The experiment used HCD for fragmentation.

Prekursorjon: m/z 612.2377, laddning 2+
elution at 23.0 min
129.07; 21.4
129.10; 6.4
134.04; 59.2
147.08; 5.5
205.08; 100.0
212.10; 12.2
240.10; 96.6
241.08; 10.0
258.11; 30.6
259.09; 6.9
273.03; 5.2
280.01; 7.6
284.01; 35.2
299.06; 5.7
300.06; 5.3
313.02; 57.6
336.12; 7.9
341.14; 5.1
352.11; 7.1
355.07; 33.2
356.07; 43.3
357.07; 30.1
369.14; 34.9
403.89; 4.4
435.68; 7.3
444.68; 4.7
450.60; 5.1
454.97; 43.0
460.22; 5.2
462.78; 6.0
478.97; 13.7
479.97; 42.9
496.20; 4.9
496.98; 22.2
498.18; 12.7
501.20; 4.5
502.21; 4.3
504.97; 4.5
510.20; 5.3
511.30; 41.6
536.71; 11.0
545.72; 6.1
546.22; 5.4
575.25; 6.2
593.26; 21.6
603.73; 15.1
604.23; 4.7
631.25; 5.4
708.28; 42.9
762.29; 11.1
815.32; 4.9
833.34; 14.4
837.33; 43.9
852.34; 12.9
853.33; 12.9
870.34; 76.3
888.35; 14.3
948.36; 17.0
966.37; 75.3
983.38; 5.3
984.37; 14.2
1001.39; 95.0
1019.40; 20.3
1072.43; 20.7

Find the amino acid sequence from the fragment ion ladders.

The precursor ion at m/z 612.2377 carries charge 2+, so its neutral mass is 1222.461 Da.

In the y series, reading runs from the C-terminus and begins at water plus a proton (19.018):
y1 134.04: +115.02 = D
y2 205.08: +71.04 = A
y3 336.12: +131.04 = M
y5 593.26: +257.14 = tentatively E + K, or R + T, order unknown
y6 708.28: +115.02 = D
y7 837.33: +129.05 = E
y8 966.37: +129.04 = E
How far from the last y ion to MH+? 257.10 = tentatively A + W, or C(+57.02) + P, or E + Q, order unknown

Reading from the N-terminal end, the b series starts at a proton (1.007):
b2 258.11: +257.10 = tentatively A + W, or C(+57.02) + P, or E + Q, order unknown
b ion 888.35: +630.24 = a gap that this step does not resolve
b ion 1019.40: +131.05 = M
From the end of the b ladder to the whole peptide (MH+, less water): 186.06 = tentatively A + D, or E + G, order unknown

So far the sequence reads (257.10 Da)EED(257.14 Da)MAD, with masses in place of the unread parts.

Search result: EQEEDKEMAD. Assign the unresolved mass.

EQ accounts for the 257.10 gap (calc. 257.101).
KE accounts for the 257.14 gap (calc. 257.138).
The peptide's calculated mass is 1222.466 Da.

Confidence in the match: 99%
Peak identities: 134.04 y1+; 205.08 y2+; 240.10 b2-H2O+; 241.08 b2-NH3+; 258.11 b2+; 259.09 int(EE); 336.12 y3+; 369.14 b3-H2O+; 435.68 b7-H2O++; 444.68 b7++; 460.22 int(KEMA); 498.18 b4-H2O+; 501.20 b8-H2O++; 502.21 int(EEDK); 510.20 b8++; 536.71 b9-H2O++; 545.72 b9++; 575.25 y5-H2O+; 593.26 y5+; 603.73 parent-NH3++; 708.28 y6+; 837.33 y7+; 870.34 b7-H2O+; 888.35 b7+; 948.36 y8-H2O+; 966.37 y8+; 1001.39 b8-H2O+; 1019.40 b8+; 1072.43 b9-H2O+